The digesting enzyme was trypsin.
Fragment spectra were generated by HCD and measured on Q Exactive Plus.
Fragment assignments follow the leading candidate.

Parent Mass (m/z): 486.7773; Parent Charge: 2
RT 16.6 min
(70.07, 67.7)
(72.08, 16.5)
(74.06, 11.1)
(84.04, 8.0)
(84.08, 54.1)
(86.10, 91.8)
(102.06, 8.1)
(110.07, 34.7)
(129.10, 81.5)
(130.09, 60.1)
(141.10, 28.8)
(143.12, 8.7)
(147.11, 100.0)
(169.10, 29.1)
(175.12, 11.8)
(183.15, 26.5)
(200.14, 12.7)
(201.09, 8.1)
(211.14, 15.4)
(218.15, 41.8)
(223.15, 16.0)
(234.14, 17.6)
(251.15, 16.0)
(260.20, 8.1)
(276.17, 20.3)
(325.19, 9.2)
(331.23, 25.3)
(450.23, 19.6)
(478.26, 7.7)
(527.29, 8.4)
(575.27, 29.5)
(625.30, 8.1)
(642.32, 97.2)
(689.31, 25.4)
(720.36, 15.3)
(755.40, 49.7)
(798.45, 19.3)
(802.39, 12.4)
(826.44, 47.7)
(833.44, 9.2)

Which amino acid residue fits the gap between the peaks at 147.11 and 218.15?
Between the peaks lies a gap of 71.04, matching alanine (A), for which the residue mass is 71.04.

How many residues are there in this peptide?
A total of 8 residues.

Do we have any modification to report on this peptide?
No modification to report.

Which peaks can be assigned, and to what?
  147.11 y1
  218.15 y2
  331.23 y3
  527.29 b4
  642.32 b5
  755.40 b6
  826.44 b7
  129.10 y1-H2O
  130.09 y1-NH3
  200.14 y2-H2O
  625.30 b5-NH3
  798.45 a7
  478.26 precursor-NH3^2
  84.04 imm(E-H2O)
  84.08 imm(K-NH3)
  86.10 imm(L/I)
  102.06 imm(E)

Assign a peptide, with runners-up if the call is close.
{"RLQEDLAK": 0.99}

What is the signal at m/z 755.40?
What appears at m/z 755.40 is b6, namely the first 6 residues (RLQEDL), charge 1+.

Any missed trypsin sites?
n = 1; after R1.

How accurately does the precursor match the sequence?
Theory gives m/z 486.7773; the error is then +0.1 ppm.

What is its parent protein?
Ankyrin repeat protein 1 (GL50803_0017551, A8BPT2, Giardia intestinalis), residues 562 to 569.